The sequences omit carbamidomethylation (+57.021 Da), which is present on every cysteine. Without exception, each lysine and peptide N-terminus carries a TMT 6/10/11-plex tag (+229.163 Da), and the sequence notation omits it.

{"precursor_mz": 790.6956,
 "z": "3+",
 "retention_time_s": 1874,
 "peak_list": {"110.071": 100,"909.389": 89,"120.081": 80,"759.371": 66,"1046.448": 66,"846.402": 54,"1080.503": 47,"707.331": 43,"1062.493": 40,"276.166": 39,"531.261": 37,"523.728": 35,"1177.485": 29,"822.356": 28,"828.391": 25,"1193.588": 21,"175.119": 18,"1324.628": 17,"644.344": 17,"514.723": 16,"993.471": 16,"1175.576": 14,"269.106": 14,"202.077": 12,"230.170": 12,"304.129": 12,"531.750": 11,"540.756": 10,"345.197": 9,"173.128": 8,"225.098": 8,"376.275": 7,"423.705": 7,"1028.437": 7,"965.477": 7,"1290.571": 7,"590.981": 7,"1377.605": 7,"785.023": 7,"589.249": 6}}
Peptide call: DADLDSFSLMHSDSNTETR [99%]
Modified residues: only the fixed ones; Mass error: +0.2 ppm; Explained intensity: 93%; Backbone bonds with an ion: 14 of 18; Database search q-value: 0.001; Protein: Outer membrane protein beta-barrel domain-containing protein (EU348_04820, A0A411DJK1); Residues: 354-372; Measured neutral mass: 2369.065 Da; Residues the ladder does not order: A2-D3, S14-E17
Peak annotations: 110.07 (immonium H) | 909.39 (y8) | 120.08 (immonium F) | 759.37 (b5) | 1046.45 (y9) | 846.40 (b6) | 1080.50 (b8) | 707.33 (y6) | 1062.49 (b8-H2O) | 276.17 (y2) | 531.26 (b3) | 523.73 (y9(2+)) | 1177.49 (y10) | 822.36 (y7) | 828.39 (b6-H2O) | 1193.59 (b9) | 175.12 (y1) | 1324.63 (b10) | 644.34 (b4) | 514.72 (y9-H2O(2+)) | 993.47 (b7) | 1175.58 (b9-H2O) | 269.11 (internal MH) | 230.17 (intact tag) | 345.20 (b1) | 225.10 (internal HS) | 1028.44 (y9-H2O) | 965.48 (a7) | 1290.57 (y11) | 1377.61 (y12) | 785.02 (precursor-NH3(3+)) | 589.25 (y10(2+))

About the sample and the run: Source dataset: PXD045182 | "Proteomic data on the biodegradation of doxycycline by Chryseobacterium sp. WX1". This one is from Chryseobacterium sp. P567. Recorded for this sample: strain: WX1; material: cells; time: 24 h; medium: doxycycline degradation medium. The peptides result from digestion with trypsin. Acquisition: HCD on Orbitrap Exploris 480.